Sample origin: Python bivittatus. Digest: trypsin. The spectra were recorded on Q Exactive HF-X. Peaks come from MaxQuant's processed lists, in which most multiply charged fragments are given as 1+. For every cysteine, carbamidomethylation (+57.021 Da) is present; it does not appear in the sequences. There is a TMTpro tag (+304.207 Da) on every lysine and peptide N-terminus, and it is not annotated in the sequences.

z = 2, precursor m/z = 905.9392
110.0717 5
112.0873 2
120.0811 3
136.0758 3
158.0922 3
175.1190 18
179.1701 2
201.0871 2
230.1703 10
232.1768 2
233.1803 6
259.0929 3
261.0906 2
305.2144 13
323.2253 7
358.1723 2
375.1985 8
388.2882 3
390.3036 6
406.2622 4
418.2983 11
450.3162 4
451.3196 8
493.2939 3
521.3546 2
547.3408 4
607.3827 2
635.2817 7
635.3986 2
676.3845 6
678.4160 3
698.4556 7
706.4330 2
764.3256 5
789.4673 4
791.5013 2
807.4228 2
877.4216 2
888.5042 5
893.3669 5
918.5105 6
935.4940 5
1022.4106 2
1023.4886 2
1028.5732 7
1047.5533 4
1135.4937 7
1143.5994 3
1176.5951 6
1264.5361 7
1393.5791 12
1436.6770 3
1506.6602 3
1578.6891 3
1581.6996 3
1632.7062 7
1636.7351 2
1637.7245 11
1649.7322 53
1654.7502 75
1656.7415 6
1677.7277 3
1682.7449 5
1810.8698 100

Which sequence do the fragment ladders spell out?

The 2+ precursor at m/z 905.9392 corresponds to a neutral mass of 1809.864 Da.

y series | from C-terminus | start H2O + H+ (19.018):
y1 175.1190: +156.1012 = R
y3 375.1985: +200.0795 = a gap that could be A + E
y5 635.2817: +260.0832 = a gap that could be E + M
y6 764.3256: +129.0439 = E
y7 893.3669: +129.0413 = E
y8 1022.4106: +129.0437 = E
y9 1135.4937: +113.0831 = L/I
y10 1264.5361: +129.0424 = E
y11 1393.5791: +129.0430 = E
Interval from the last y ion to the full peptide (MH+): 417.29 = L/I with the terminal +304.21

b-ion series, N-terminus onward, starting at 1.007 (a proton):
b1 418.2983: +417.2910 = L/I with the terminal +304.21
b2 547.3408: +129.0425 = E
b3 676.3845: +129.0437 = E
b4 789.4673: +113.0828 = L/I
b5 918.5105: +129.0432 = E
b6 1047.5533: +129.0428 = E
b7 1176.5951: +129.0418 = E
b9 1436.6770: +260.0819 = a gap that could be E + M
Subtract the last b ion from the whole peptide (MH+, less water): 356.18 = a gap, not read here

From these steps alone: LEELEEE{260.0819}{200.0795}R. Any L could be I.

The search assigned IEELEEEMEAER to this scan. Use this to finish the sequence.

The gap of 260.0819 is ME, calculated 260.083.
The gap of 200.0795 is AE, calculated 200.080.
The peptide's calculated mass is 1809.863 Da.

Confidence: 99%
Fragment ions: {"precursor": 1810.87, "y1": 175.12, "cleaved tag": 305.21, "y11": 1393.58, "b1": 418.30, "y3": 375.20, "y9": 1135.49, "y5": 635.28, "y10": 1264.54, "b7": 1176.60, "b3": 676.38, "a1": 390.30, "b5": 918.51, "y6": 764.33, "y7": 893.37, "b2": 547.34, "b6": 1047.55, "b4": 789.47, "y1-NH3": 158.09, "b9": 1436.68, "y8": 1022.41, "imm(R-NH3)": 112.09, "y3-NH3": 358.17}